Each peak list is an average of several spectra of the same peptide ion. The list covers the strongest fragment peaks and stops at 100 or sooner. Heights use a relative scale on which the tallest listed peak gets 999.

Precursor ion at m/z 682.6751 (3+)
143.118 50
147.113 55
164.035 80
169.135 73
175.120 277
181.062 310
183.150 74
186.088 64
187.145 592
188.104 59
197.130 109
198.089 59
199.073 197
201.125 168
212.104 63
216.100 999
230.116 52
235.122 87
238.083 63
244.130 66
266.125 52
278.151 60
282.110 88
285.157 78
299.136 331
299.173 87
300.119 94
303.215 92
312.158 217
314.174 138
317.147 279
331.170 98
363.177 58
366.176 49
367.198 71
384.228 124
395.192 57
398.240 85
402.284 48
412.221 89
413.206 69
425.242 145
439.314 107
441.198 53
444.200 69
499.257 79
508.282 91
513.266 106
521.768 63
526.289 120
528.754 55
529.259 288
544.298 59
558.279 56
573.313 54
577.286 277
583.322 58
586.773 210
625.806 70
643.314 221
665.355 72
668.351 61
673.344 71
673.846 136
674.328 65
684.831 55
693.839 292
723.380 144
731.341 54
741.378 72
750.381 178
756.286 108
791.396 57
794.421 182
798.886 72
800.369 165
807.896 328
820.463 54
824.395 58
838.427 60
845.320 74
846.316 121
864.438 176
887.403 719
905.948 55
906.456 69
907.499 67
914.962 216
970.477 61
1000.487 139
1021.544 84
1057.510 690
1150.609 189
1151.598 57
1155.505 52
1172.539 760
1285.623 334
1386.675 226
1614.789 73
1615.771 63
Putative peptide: SQTIDLTLDGLSCGHCVKR
Est. probability: 90%
Mods: none
Chemical formula: C84H144N26O29S2
Explained intensity: 20%
Bonds covered: 5 of 18
From protein: Copper-exporting P-type ATPase (copA, Q59385)
Residues: 2-20
Species: Escherichia coli
Order not shown by the fragments: S1-Q2, I4-C16
Assignments:
y1: 175.120
y2: 303.215
y3: 402.284
b2: 216.100
b3: 317.147
b2-H2O: 198.089
b2-NH3: 199.073
b3-H2O: 299.136
b3-NH3: 300.119
b4-H2O: 412.221
b4-NH3: 413.206
b7-H2O: 741.378
b9-NH3: 970.477
b14-H2O: 1386.675
a2: 188.104

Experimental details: The sample under study is from Escherichia coli. The peptide ions were fragmented by HCD.